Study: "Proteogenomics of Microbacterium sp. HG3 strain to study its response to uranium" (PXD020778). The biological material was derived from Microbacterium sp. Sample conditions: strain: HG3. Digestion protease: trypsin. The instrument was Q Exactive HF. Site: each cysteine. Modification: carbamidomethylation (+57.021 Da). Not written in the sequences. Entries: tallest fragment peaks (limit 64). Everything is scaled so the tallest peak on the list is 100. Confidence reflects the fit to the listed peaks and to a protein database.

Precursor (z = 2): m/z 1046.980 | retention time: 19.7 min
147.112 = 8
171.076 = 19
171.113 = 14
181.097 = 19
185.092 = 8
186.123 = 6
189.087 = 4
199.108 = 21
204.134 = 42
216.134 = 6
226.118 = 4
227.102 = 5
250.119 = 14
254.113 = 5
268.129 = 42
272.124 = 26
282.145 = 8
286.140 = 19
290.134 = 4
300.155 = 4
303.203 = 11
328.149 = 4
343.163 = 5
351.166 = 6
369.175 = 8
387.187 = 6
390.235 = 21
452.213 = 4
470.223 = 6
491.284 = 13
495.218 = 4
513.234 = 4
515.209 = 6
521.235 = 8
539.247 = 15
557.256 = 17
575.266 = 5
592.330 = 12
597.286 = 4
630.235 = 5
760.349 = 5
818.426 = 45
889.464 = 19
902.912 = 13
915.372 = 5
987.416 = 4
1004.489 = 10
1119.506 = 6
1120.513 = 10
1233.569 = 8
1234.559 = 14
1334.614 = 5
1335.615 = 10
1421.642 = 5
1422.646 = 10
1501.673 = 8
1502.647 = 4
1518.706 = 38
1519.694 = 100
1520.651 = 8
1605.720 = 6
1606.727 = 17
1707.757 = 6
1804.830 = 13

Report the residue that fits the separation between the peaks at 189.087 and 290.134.
The distance between the peaks is 101.047, which fits the residue mass of threonine (T), 101.048.

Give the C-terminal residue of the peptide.
K = lysine.

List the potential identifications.
STTPTSPSTNDDAPETTSVGK
Reliability: 99%

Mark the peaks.
147.112 → y1
171.076 → b2-H2O
171.113 → int(TP-CO)
181.097 → int(TP-H2O)
185.092 → int(SP)
186.123 → y2-H2O
189.087 → b2
199.108 → int(TP)
204.134 → y2
227.102 → int(PE)
268.129 → int(PTS-H2O)
272.124 → b3-H2O
282.145 → int(TTP-H2O)
286.140 → int(PTS)
290.134 → b3
300.155 → int(TTP)
303.203 → y3
328.149 → int(PET)
369.175 → b4-H2O
387.187 → b4
390.235 → y4
470.223 → b5-H2O
491.284 → y5
515.209 → int(PSTND)
557.256 → b6-H2O
575.266 → b6
592.330 → y6
630.235 → int(PSTNDD)
818.426 → y8
889.464 → y9
1004.489 → y10
1119.506 → y11
1233.569 → y12
1334.614 → y13
1421.642 → y14
1501.673 → y15-NH3
1518.706 → y15
1605.720 → y16